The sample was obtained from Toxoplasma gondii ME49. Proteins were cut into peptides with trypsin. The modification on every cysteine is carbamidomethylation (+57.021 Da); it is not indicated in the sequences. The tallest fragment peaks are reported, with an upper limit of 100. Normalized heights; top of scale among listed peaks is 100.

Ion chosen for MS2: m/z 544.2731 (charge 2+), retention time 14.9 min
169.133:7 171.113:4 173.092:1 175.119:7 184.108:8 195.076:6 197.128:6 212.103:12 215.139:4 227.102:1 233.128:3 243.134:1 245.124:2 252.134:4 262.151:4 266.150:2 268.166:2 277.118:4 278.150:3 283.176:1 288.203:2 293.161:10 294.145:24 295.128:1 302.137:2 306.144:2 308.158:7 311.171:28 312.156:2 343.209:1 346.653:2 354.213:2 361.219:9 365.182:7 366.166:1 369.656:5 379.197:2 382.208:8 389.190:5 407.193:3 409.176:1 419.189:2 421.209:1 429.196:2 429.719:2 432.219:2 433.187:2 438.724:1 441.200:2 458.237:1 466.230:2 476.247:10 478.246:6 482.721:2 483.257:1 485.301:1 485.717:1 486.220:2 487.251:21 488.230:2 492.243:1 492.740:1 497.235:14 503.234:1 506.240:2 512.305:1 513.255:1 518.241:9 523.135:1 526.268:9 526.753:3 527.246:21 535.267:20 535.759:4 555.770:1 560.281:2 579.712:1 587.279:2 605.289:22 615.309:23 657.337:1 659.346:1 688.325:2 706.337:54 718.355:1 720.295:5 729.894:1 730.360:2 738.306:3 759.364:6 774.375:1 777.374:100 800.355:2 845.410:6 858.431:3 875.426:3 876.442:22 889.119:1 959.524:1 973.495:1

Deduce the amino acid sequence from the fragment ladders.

The neutral mass calculated from the precursor m/z 544.2731 and charge 2+ is 1086.532 Da.

Reading the y ions from the C-terminus, with water plus a proton (19.018) as the start:
y1 175.119: +156.101 = R
y2 262.151: +87.032 = S
y3 361.219: +99.068 = V
y4 476.247: +115.028 = D
y5 605.289: +129.042 = E
y6 706.337: +101.048 = T
y7 777.374: +71.037 = A
y8 876.442: +99.068 = V
y9 973.495: +97.053 = P
Gap from the last y ion to MH+: 114.04 = N

b series, N-terminal residue first, counted from a proton (1.007):
b2 212.103: +211.096 = a gap consistent with N + P
b3 311.171: +99.068 = V
b4 382.208: +71.037 = A
b5 483.257: +101.049 = T

Peptide: NPVATEDVSR | calculated mass: 1086.531 Da.

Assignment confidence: very strong
Assignments:
169.133: int. PV-CO
171.113: int. VA
173.092: int. AT
175.119: y1+
184.108: a2+
195.076: b2-NH3+
197.128: int. PV
212.103: b2+
245.124: y2-NH3+
262.151: y2+
268.166: int. PVA
283.176: a3+
293.161: b3-H2O+
294.145: b3-NH3+
302.137: int. ATE
311.171: b3+
343.209: y3-H2O+
354.213: a4+
361.219: y3+
365.182: b4-NH3+
382.208: b4+
389.190: y7++
429.719: y8-H2O++
438.724: y8++
458.237: y4-H2O+
466.230: b5-NH3+
476.247: y4+
478.246: y9-H2O++
483.257: b5+
487.251: y9++
535.267: parent-H2O++
535.759: parent-NH3++
587.279: y5-H2O+
605.289: y5+
688.325: y6-H2O+
706.337: y6+
759.364: y7-H2O+
777.374: y7+
858.431: y8-H2O+
876.442: y8+
973.495: y9+